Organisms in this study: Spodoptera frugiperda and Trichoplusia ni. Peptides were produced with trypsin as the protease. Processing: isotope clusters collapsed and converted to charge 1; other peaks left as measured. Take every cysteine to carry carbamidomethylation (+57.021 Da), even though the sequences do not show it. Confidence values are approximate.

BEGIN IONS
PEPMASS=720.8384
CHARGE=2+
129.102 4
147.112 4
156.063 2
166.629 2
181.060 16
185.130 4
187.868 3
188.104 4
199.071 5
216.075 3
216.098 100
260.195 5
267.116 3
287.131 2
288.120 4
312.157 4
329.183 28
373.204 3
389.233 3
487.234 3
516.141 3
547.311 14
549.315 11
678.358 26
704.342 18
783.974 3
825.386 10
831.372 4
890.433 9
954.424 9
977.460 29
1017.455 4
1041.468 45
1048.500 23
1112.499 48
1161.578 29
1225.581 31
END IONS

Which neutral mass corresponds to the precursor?
(m/z − 1.00728) × 2 = 1439.662 Da.

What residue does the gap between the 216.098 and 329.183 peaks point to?
A gap of 113.085 fits leucine or isoleucine (L/I), residue mass 113.084.

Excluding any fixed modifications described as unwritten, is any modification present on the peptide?
Yes, the peptide carries oxidation on M7.

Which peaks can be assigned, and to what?
y1 (147.112) | y2 (260.195) | y3 (389.233) | y5 (547.311) | y6 (678.358) | y7 (825.386) | y8 (954.424) | y9 (1041.468) | y10 (1112.499) | y11 (1225.581) | b2 (216.098) | b3 (329.183) | y1-H2O (129.102) | y8-CH4SO (890.433) | y9-CH4SO (977.460) | y10-CH4SO (1048.500) | y11-CH4SO (1161.578) | b2-NH3 (199.071) | b3-NH3 (312.157) | a2 (188.104) | internal LA (185.130) | internal ASE (288.120)

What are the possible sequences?
SQLASEM(+15.99)MSAELK, probability 90%; alternatively SQLASEMM(+15.99)SAELK, probability 10%
Localization is not certain.

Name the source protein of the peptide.
THO complex subunit 7 homolog (LOC113505851, A0A7E5WUH8, Trichoplusia ni), residues 66 to 78.

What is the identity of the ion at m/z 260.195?
You are looking at y2 at m/z 260.195, which corresponds to the last 2 residues (LK), charge 1+.